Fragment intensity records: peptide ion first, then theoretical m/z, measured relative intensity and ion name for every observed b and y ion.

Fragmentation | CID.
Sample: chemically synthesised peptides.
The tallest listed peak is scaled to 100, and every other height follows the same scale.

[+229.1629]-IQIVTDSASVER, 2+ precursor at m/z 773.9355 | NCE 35
304.162 1 y2
343.254 19 b1
471.313 29 b2
490.262 3 y4
561.299 3 y5
584.397 26 b3
648.331 100 y6
683.465 23 b4
763.358 4 y7
784.513 6 b5
864.406 18 y8
899.540 78 b6
963.474 26 y9
986.572 4 b7
1057.609 5 b8
1076.558 18 y10
1144.641 5 b9
1204.617 32 y11
1243.710 2 b10
1372.752 14 b11

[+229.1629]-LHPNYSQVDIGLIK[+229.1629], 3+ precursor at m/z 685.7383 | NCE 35
301.726 3 y3++
343.254 4 b1
346.208 3 b4++
376.276 45 y1
386.778 1 y5++
427.740 5 b5++
471.256 4 b6++
480.313 16 b2
489.360 57 y2
493.826 1 y7++
535.285 15 b7++
557.855 2 y8++
577.366 1 b3
584.819 18 b8++
601.371 3 y9++
602.444 23 y3
642.333 76 b9++
659.465 68 y4
691.409 3 b4
698.875 67 b10++
727.385 100 b11++
772.549 15 y5
783.927 96 b12++
788.451 9 y12++
840.470 52 b13++
854.472 4 b5
856.980 4 y13++
887.576 24 y6
941.504 5 b6
986.645 6 y7
1069.563 2 b7
1114.703 2 y8
1168.631 1 b8
1201.735 1 y9
1283.658 1 b9

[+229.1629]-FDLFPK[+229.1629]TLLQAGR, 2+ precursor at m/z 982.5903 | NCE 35
303.178 1 y3
377.239 7 b1
431.236 6 y4
492.266 67 b2
544.320 5 y5
558.359 1 y8++
605.350 34 b3
606.885 22 y9++
654.392 2 b7++
657.404 5 y6
680.419 15 y10++
710.934 3 b8++
736.961 100 y11++
752.418 43 b4
758.452 7 y7
767.476 8 b9++
794.475 8 y12++
831.505 16 b10++
867.024 18 b11++
895.534 13 b12++
1115.710 4 y8
1206.729 3 b6
1212.763 86 y9
1307.776 3 b7
1359.831 33 y10
1420.860 5 b8
1472.915 54 y11
1533.944 5 b9
1587.942 19 y12
1662.003 3 b10
1733.040 1 b11
1790.062 7 b12

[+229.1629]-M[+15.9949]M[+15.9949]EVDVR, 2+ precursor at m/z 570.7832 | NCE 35
175.119 4 y1
274.187 100 y2
488.283 2 y4
653.284 2 b3
867.379 87 b5

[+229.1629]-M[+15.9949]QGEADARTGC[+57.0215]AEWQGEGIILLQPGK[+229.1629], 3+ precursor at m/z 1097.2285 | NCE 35
376.276 5 y1
433.297 2 y2
530.350 43 y3
658.409 7 y4
771.493 10 y5
811.859 7 b13++
877.392 31 b6
884.577 14 y6
968.928 5 b15++
997.661 12 y7
1061.960 14 b17++
1147.012 14 b19++
1167.766 7 y9
1171.628 14 y19++
1203.554 19 b20++
1207.147 100 y20++
1260.096 21 b21++
1300.179 5 y22++
1316.638 29 b22++
1353.830 5 y11
1380.668 50 b23++
1393.211 2 y24++
1457.705 5 b25++
1667.968 2 y13

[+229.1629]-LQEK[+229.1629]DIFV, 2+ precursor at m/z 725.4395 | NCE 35
343.254 3 b1
471.313 2 b2
479.310 3 b4++
536.824 100 b5++
593.366 25 b6++
600.355 4 b3
666.900 25 b7++
850.524 4 y5
979.566 2 y6
1107.625 4 y7

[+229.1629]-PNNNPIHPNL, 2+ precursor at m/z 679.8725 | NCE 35
246.145 2 y2
327.223 1 b1
343.198 35 y3
441.266 1 b2
480.257 7 y4
508.777 29 b7++
555.309 2 b3
557.304 4 b8++
593.341 2 y5
614.325 28 b9++
669.352 10 b4
690.393 3 y6
766.405 3 b5
879.489 59 b6
1016.547 100 b7

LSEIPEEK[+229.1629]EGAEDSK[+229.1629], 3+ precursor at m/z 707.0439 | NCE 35
330.166 9 b3
376.276 2 y1
443.250 8 b4
463.308 11 y2
578.335 9 y3
642.848 5 b9++
661.372 5 y8++
669.345 3 b6
671.359 2 b10++
725.893 3 y9++
771.398 5 b12++
778.414 3 y5
790.414 4 y10++
828.912 4 b13++
835.436 5 y6
838.941 100 y11++
872.428 4 b14++
895.483 8 y12++
960.004 4 y13++
964.478 2 y7
1003.520 1 y14++

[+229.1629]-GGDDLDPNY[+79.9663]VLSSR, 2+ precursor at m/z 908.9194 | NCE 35
287.192 1 b1
344.213 1 b2
349.183 2 y3
459.240 15 b3
462.267 2 y4
508.234 5 y8++
561.336 3 y5
574.267 24 b4
622.290 1 y10++
687.351 8 b5
737.317 2 y12++
765.827 2 y13++
802.378 100 b6
804.365 5 y6
899.431 29 b7
918.408 3 y7
1013.474 4 b8
1015.461 99 y8
1130.488 8 y9
1243.572 14 y10
1256.503 3 b9
1355.572 2 b10
1358.599 10 y11
1468.656 2 b11
1473.626 1 y12
1642.720 2 b13

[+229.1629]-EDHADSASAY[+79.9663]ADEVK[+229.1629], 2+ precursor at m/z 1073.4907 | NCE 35
359.213 8 b1
376.276 25 y1
474.240 65 b2
475.344 31 y2
557.254 2 b9++
596.278 1 y8++
604.387 43 y3
611.299 10 b3
678.769 1 b10++
682.336 10 b4
714.288 1 b11++
719.414 8 y4
732.826 3 y11++
768.345 2 y12++
771.801 2 b12++
790.451 11 y5
797.363 100 b5
836.875 6 y13++
884.395 12 b6
885.857 9 b14++
894.388 3 y14++
955.432 16 b7
1033.480 53 y6
1042.464 62 b8
1104.518 9 y7
1113.501 6 b9
1191.550 15 y8
1262.587 12 y9
1349.619 53 y10
1356.531 5 b10
1427.568 5 b11
1464.646 13 y11
1535.683 6 y12
1542.595 22 b12
1671.637 5 b13
1672.742 29 y13
1770.706 5 b14
1787.769 3 y14

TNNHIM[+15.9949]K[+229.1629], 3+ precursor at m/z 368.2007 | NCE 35
216.098 16 b2
262.159 8 y2++
318.701 16 y3++
330.141 2 b3
376.276 13 y1
387.231 8 y4++
444.252 100 y5++
467.200 4 b4
501.274 62 y6++
523.311 6 y2
580.284 1 b5
636.395 1 y3

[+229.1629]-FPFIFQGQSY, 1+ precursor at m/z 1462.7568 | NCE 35
474.291 3 b2
582.252 3 y5
621.360 35 b3
729.320 7 y6
734.444 68 b4
842.404 3 y7
881.512 63 b5
1009.571 85 b6
1066.592 34 b7
1086.526 80 y9
1194.651 100 b8
1281.683 68 b9

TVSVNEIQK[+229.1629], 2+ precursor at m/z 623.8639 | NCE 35
201.123 5 b2
288.155 5 b3
376.276 58 y1
387.224 4 b4
430.756 8 y5++
480.290 13 y6++
501.267 9 b5
504.334 100 y2
523.806 98 y7++
573.340 3 y8++
617.418 32 y3
630.309 2 b6
743.393 13 b7
746.461 15 y4
860.504 37 y5
871.452 9 b8
959.572 5 y6
1046.604 15 y7